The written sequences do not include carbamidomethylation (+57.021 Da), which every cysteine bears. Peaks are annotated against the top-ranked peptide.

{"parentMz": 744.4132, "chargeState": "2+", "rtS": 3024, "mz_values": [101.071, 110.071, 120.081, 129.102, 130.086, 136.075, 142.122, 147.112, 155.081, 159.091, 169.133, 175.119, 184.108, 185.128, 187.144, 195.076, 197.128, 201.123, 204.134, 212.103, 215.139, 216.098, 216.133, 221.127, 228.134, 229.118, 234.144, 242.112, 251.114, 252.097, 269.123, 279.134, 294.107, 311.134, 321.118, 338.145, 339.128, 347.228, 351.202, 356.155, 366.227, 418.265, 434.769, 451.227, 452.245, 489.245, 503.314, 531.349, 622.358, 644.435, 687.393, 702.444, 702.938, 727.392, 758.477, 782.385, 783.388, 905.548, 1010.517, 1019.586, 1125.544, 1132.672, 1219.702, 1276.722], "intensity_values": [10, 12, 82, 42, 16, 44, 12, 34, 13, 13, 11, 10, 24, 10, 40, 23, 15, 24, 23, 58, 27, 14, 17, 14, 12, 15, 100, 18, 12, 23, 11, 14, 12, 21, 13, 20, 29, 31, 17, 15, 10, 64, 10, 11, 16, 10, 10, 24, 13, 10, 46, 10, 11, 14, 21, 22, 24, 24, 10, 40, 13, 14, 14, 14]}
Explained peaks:
y1 +K	147.112
y2 +S	234.144
y3 +I	347.228
y4 +A	418.265
y5 +I	531.349
y6 +L	644.435
y7 +N	758.477
y8 +F	905.548
y9 +N	1019.586
y10 +L	1132.672
y11 +S	1219.702
y12 +G	1276.722
y13^2+ +P	687.393
b2 +NP	212.103
b3 +G	269.123
b4 +S	356.155
y1-18	129.102
y1-17	130.086
y2-18	216.133
b2-17	195.076
b3-18	251.114
b3-17	252.097
b4-18	338.145
b4-17	339.128
b5-18	451.227
a2	184.108
int PG	155.081
int IA	185.128
int SL	201.123
int LN	228.134
int PGS	242.112
int LNFN	489.245
F immonium	120.081
Sequence: NPGSLNFNLIAISK (0.99)
PTMs: none
Calculated monoisotopic mass: 1486.8144 Da
Mass error: -1.7 ppm
Intensity explained: 65%
Backbone bonds with an ion: 13 of 13
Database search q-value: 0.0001
Neutral mass: 1486.812 Da

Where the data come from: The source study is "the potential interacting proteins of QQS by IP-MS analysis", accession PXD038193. Species: Arabidopsis thaliana. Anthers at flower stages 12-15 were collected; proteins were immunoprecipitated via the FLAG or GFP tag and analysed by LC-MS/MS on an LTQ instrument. Sample conditions: material: anthers; time: flower stage 12-15; genotype: QQS overexpression (35S:QQS-Flag); extract: anti-FLAG immunoprecipitation. Digestion: trypsin. Note that the data were acquired on LTQ with HCD fragmentation.